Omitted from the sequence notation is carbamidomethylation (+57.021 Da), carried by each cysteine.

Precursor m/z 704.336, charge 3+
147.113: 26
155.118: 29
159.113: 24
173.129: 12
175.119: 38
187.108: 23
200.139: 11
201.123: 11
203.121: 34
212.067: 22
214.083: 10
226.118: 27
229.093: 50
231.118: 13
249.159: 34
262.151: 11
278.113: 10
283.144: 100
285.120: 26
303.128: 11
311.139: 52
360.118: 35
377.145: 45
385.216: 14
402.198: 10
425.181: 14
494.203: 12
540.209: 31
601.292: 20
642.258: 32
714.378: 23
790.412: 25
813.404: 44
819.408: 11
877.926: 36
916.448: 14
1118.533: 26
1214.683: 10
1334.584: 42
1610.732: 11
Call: VSGSAVYIDTSDAMLTDHTK
Match confidence: very strong
Modifications: none
Formula: C89H143N23O34S
Calculated mass: 2109.9888 Da
Intensity explained: 24%
Cleavages seen: 9 of 19
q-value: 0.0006
Source protein: Uncharacterized protein (DPMN_045321, A0A9D4HZT8)
Residues: 43-62
Measured neutral mass: 2109.986 Da
Residues whose order the peaks leave open: V1-S2, G3-A5, Y7-I8, D9-D12, A13-M14, T16-D17, H18-T19
Labelled peaks:
mz,ion
147.113,y(1)
159.113,a(2)
187.108,b(2)
226.118,b(3)-18
303.128,int SGSA
385.216,y(3)
402.198,b(5)
601.292,y(5)
714.378,y(6)
916.448,y(8)
1334.584,y(12)
1610.732,y(14)

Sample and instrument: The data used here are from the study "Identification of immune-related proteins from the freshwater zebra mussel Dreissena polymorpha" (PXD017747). This sample is of Dreissena polymorpha origin. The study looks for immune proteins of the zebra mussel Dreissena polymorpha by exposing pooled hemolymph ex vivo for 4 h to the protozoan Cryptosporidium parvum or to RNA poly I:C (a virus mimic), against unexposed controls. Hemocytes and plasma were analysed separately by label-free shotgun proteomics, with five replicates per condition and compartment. Protein digestion was performed with trypsin. Instrument of acquisition: Q Exactive HF.